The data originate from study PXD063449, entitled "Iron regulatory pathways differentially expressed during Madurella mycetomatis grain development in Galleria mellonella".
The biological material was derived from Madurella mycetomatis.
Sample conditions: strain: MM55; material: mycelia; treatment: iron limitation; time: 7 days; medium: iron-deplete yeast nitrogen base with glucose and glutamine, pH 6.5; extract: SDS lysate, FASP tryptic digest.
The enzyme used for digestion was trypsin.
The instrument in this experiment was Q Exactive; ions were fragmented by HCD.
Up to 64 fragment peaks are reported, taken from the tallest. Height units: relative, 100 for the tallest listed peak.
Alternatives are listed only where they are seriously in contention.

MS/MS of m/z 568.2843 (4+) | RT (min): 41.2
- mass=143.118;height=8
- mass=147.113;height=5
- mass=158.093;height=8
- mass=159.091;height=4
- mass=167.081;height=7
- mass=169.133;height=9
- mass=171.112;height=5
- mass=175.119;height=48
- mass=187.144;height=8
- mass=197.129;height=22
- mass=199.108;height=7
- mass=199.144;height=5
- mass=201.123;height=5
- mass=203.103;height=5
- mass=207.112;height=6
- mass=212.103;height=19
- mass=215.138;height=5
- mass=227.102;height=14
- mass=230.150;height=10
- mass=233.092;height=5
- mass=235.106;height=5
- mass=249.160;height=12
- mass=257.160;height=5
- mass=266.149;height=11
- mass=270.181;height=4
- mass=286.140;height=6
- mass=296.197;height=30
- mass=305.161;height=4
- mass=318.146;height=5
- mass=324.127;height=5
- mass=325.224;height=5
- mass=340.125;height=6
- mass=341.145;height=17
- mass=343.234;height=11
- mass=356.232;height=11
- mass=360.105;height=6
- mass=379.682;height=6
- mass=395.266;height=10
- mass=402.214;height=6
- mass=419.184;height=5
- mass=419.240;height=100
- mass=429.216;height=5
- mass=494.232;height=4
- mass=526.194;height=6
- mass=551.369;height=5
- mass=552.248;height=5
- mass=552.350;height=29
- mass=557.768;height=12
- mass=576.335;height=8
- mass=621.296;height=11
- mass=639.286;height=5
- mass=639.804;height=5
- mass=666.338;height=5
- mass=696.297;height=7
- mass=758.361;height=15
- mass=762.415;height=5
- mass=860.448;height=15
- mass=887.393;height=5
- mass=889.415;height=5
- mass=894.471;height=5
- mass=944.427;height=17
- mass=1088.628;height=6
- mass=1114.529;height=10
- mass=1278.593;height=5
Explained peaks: 143.118: int GL-CO | 158.093: y1-NH3 | 171.112: int GL | 175.119: y1 | 199.108: int PE-CO | 212.103: int NP | 227.102: int PE | 230.150: b2 | 305.161: y2-NH3 | 325.224: b3-H2O | 340.125: int HSD | 341.145: int PEN | 343.234: b3 | 379.682: y6++ | 402.214: y3-NH3 | 419.240: y3 | 557.768: y10++ | 621.296: y5 | 758.361: y6 | 762.415: b7-H2O | 887.393: y7 | 894.471: b8 | 944.427: y8 | 1114.529: y10
Interpretation: TKLPENPNVYGLGEHSDPFR (0.99)
Elemental formula: C101H152N28O32
Calculated monoisotopic mass: 2269.1127 Da
Mass error: -2.0 ppm
Intensity explained: 53%
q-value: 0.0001
Protein match: Probable alpha/beta-glucosidase agdC (MMYC01_206961, A0A175VXC6)
Location: 154-173
Precursor neutral mass: 2269.108 Da